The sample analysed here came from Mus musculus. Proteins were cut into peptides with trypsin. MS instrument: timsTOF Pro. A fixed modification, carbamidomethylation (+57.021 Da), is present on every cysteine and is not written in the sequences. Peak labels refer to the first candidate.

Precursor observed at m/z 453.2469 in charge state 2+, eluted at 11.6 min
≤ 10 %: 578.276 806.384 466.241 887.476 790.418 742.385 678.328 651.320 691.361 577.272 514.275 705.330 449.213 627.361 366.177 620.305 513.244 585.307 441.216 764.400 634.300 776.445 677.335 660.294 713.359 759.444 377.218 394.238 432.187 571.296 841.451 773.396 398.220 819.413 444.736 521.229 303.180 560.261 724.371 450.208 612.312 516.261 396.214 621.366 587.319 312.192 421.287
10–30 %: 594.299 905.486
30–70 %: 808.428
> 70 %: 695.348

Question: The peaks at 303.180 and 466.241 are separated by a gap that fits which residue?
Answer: It works out to 163.061, which fits tyrosine (Y) (residue mass 163.063).

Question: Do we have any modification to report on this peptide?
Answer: No modifications to list.

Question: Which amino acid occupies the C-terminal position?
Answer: Residue: arginine (R).

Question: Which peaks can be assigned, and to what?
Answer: y2 +QR at 303.18, y3 +Y at 466.24, y4 +Q at 594.30, y5 +T at 695.35, y6 +L at 808.43, b3 +PLT at 312.19, y3-NH3 at 449.21, y4-NH3 at 577.27, y5-H2O at 677.34, y6-H2O at 790.42, b5-H2O at 585.31, b6-H2O at 713.36, p-NH3²⁺ at 444.74, p at 905.49

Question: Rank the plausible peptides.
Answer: PLTQYQR, almost certain, 99%